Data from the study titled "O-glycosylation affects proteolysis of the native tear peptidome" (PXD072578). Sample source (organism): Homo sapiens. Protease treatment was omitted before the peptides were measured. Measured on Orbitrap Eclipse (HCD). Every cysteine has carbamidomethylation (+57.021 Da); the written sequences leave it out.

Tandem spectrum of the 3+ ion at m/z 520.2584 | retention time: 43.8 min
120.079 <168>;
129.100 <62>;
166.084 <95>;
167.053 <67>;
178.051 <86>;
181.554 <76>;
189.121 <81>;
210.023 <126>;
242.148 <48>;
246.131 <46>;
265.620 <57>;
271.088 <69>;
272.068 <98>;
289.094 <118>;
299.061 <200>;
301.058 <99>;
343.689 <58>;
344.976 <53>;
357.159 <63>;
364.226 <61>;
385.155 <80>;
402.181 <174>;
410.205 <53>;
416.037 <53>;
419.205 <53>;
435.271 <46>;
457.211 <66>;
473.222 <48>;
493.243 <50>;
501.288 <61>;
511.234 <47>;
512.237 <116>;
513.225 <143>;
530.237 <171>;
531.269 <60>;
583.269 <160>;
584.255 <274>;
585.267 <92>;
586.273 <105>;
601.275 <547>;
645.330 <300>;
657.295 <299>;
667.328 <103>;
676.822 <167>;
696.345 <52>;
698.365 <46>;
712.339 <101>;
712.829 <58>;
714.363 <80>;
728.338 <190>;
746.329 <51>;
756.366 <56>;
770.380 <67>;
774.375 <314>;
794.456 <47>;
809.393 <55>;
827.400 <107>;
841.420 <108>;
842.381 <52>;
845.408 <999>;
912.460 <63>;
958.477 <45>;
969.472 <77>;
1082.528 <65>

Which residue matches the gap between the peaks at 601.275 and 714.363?
The interval measures 113.088 and matches leucine or isoleucine (L/I), residue mass 113.084.

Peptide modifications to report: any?
No.

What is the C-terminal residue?
Valine [V].

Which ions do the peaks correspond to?
189.121 [y2], 242.148 [internal IQ], 271.088 [b2-H2O], 272.068 [b2-NH3], 289.094 [b2], 385.155 [b3-NH3], 402.181 [b3], 457.211 [internal NRAD], 512.237 [b4-H2O], 530.237 [b4], 583.269 [b5-H2O], 584.255 [b5-NH3], 601.275 [b5], 645.330 [y6], 676.822 [b12-H2O 2+], 696.345 [b6-H2O], 712.339 [b13-H2O 2+], 712.829 [b13-NH3 2+], 714.363 [b6], 756.366 [y7-H2O], 774.375 [y7], 827.400 [y8-H2O], 845.408 [y8], 958.477 [y9]

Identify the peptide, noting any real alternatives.
QCIQAIAENRADAV - 99%